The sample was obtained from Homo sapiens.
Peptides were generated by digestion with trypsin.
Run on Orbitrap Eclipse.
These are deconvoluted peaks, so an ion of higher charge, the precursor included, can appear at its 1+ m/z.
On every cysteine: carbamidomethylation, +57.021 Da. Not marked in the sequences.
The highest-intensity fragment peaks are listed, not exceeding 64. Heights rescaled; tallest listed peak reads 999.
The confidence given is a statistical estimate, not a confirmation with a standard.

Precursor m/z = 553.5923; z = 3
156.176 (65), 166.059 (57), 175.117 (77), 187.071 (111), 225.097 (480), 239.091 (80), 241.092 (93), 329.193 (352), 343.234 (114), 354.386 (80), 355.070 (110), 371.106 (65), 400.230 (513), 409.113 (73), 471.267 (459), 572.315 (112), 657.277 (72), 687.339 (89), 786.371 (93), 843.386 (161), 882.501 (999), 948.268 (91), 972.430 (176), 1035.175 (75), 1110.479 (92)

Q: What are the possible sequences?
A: {"GEIRGDTGGEDTAAPGR": 0.99}

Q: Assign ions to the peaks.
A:
175.117,y(1)
329.193,y(3)
400.230,y(4)
471.267,y(5)
572.315,y(6)
687.339,y(7)
187.071,b(2)
786.371,b(8)
843.386,b(9)
972.430,b(10)
657.277,b(14)-NH3^2

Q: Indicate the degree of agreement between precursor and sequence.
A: With a calculated m/z of 553.5958, the error comes to -6.3 ppm.

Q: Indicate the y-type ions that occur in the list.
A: y1, y3, y4, y5, y6 and y7.